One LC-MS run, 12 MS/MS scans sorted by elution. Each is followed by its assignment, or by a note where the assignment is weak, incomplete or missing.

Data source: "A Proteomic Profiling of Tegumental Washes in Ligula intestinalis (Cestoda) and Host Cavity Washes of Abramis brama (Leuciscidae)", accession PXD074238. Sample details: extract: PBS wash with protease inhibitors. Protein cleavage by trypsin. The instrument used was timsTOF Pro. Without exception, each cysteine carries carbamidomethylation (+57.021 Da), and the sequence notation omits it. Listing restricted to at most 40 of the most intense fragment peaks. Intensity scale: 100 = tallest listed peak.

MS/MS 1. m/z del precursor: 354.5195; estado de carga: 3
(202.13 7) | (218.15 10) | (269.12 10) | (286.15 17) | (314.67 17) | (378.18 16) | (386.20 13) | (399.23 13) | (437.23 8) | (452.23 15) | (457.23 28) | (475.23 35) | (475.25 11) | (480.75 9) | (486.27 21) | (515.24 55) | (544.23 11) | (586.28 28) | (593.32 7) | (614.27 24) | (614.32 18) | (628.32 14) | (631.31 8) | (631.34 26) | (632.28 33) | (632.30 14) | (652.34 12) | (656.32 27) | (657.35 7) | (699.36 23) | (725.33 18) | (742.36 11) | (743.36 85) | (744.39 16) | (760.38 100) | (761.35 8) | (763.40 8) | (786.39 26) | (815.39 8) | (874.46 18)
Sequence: none found

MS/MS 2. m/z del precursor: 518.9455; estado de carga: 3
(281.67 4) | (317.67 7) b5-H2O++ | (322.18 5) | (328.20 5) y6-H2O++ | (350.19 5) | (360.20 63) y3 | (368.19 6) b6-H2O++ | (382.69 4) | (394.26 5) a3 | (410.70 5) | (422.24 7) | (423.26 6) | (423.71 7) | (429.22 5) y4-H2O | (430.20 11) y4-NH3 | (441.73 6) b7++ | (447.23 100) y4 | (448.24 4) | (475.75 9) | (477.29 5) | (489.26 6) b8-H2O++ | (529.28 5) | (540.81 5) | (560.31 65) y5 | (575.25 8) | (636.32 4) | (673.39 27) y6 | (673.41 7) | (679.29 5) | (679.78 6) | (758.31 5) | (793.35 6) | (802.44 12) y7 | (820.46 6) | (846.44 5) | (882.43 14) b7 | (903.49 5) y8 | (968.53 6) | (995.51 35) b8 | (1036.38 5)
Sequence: (fo)-KKHETTELISANR
Match confidence: 0.45
Could also be: KKHET(fo)TELISANR (confidence 0.30); KK(fo)HETTELISANR (confidence 0.05); K(fo)KHETTELISANR (confidence 0.05); another sequence or form (confidence 0.15)
Localization is not certain.

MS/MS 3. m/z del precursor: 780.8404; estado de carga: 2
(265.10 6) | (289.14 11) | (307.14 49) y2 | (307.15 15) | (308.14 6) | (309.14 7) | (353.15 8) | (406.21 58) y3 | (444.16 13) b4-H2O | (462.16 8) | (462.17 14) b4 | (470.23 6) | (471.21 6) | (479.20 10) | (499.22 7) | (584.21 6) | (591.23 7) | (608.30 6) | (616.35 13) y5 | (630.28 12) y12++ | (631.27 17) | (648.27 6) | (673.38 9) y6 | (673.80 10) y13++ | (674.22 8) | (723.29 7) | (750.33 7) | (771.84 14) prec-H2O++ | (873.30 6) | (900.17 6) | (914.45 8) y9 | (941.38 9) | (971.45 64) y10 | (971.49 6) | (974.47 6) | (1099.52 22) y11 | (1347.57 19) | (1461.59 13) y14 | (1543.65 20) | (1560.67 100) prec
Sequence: VDSCQGD(-h2o)SGGPLVCK
Match confidence: 0.60
Could also be: VDSCQGDS(-h2o)GGPLVCK (confidence 0.25)
Localization is not certain.

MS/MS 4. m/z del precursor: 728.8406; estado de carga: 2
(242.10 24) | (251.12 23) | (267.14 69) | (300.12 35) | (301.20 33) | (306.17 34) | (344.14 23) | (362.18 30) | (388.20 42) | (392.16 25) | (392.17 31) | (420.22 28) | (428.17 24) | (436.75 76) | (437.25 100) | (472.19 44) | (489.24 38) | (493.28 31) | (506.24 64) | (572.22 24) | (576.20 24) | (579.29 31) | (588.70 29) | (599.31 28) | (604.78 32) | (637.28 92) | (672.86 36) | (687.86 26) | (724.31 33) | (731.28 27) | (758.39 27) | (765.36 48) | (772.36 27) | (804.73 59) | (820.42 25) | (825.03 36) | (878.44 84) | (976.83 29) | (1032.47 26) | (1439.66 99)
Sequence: no reliable match

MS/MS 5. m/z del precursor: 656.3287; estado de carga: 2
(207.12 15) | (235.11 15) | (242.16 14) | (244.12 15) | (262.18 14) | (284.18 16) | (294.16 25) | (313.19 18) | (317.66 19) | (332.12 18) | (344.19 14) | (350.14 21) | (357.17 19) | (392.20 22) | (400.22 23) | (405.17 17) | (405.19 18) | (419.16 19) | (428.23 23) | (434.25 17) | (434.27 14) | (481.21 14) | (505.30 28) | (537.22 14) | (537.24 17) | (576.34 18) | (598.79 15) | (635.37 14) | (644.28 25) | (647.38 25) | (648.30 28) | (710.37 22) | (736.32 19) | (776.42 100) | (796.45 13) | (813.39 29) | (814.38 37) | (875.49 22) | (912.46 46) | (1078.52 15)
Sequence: unassigned

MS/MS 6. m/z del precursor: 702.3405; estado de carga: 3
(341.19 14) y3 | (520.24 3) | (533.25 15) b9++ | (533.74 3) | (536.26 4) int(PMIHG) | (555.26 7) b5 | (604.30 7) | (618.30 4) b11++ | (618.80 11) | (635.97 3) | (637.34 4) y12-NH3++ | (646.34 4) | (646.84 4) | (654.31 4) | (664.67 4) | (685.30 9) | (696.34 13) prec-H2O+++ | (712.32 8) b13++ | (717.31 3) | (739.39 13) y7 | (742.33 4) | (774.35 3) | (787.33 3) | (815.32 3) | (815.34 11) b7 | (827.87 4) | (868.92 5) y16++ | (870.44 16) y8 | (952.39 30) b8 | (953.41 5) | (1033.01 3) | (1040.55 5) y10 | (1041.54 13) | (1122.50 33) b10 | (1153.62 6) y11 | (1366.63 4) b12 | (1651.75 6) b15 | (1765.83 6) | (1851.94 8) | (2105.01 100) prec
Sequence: ERT(-h2o)ADMEHLGIMGPMIHGK
Match confidence: 0.45
Could also be: E(-h2o)RTADMEHLGIMGPMIHGK (confidence 0.25); ERTAD(-h2o)MEHLGIMGPMIHGK (confidence 0.15); another sequence or form (confidence 0.15)
Localization is not certain.

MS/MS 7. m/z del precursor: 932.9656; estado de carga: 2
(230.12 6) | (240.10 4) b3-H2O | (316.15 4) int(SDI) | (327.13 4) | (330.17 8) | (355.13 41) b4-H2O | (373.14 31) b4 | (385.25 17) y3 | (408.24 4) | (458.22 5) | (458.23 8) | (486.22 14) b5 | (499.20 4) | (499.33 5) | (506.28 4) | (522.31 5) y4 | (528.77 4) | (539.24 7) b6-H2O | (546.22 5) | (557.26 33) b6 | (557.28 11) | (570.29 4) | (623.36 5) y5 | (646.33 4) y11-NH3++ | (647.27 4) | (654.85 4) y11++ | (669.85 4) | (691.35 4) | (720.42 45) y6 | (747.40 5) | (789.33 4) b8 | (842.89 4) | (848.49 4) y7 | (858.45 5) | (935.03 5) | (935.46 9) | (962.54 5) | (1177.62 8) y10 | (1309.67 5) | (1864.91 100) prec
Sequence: (fo)-AASDIAMTDLQPTHPIR
Match confidence: 0.85
Could also be: another sequence or form (confidence 0.15)
Bonds covered: 10 of 16 | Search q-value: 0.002

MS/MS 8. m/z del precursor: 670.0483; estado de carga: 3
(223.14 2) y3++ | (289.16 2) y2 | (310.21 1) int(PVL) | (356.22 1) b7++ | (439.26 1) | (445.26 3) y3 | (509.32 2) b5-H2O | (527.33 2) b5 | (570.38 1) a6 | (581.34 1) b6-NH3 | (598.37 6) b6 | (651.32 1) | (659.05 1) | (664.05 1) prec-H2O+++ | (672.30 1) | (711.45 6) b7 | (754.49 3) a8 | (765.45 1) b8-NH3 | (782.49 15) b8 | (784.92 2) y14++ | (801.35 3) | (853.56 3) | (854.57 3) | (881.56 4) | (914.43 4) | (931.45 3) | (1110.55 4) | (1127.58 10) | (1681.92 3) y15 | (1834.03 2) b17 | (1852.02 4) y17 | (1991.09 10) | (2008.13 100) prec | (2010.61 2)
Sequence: RGLISALAAPVLE(me)ED(me)RNR
Match confidence: 0.30
Could also be: RGLISALAAPVLEE(me)D(me)RNR (confidence 0.30); RGLISALAAPVLE(me)E(me)DRNR (confidence 0.20); another sequence or form (confidence 0.20)
Localization is not certain.

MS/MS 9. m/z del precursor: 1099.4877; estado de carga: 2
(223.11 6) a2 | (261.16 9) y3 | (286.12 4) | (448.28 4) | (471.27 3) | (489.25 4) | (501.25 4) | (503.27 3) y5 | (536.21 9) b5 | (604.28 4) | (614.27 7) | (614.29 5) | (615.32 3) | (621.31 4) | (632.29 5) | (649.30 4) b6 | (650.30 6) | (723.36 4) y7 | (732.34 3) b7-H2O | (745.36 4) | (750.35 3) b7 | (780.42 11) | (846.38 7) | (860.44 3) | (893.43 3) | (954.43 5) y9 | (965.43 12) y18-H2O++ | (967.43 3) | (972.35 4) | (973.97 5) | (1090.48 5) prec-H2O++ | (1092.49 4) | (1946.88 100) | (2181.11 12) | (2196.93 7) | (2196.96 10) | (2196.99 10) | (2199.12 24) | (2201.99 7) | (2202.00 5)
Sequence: SYPGMITDTMFCAGYLEGGK
Match confidence: 0.90
Bonds covered: 7 of 19 | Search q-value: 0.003 | Specificity: one end was not made by the enzyme

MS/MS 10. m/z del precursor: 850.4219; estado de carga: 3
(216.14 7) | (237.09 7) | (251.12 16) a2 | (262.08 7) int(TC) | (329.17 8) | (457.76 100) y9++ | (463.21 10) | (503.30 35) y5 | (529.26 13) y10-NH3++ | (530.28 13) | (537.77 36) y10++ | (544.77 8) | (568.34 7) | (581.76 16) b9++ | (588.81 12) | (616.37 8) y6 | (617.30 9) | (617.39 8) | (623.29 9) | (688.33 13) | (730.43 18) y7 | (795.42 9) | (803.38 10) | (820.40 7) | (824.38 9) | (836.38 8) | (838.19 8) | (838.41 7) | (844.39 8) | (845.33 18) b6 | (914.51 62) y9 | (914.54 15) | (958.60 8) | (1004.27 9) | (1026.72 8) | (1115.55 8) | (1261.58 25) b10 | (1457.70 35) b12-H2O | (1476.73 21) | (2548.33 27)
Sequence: FMWNEHLGFVLTCPSNLGTGLR
Match confidence: 0.90
Bonds covered: 8 of 21 | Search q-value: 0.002 | Specificity: one end was not made by the enzyme

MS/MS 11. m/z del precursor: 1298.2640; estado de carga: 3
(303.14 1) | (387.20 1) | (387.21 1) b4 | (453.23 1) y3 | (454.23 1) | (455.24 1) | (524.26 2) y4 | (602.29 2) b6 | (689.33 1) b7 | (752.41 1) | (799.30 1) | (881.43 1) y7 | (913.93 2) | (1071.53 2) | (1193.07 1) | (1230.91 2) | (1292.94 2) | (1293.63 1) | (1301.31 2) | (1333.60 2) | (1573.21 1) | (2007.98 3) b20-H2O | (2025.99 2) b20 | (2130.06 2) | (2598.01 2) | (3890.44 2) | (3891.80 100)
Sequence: MAAISQSNVNLVGSHCGVSIGEDGPSQMALEDLAMFR picked at isotope +1
Match confidence: 0.25
Could also be: MAAISQSNVN(deam)LVGSHCGVSIGEDGPSQMALEDLAMFR (confidence 0.10); MAAISQSN(deam)VNLVGSHCGVSIGEDGPSQMALEDLAMFR (confidence 0.10); MAAISQSNVNLVGSHCGVSIGEDGPSQ(deam)MALEDLAMFR (confidence 0.10); another sequence or form (confidence 0.45)

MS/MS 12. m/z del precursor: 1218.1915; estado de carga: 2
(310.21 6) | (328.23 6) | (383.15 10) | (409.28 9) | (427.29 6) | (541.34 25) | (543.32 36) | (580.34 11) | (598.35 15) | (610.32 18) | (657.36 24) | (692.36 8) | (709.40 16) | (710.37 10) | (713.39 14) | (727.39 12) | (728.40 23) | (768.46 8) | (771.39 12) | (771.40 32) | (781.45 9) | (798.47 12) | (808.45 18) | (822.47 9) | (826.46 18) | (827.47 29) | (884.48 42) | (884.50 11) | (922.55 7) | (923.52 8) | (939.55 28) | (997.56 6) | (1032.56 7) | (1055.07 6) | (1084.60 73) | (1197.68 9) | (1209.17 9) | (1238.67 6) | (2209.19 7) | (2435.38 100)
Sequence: unidentified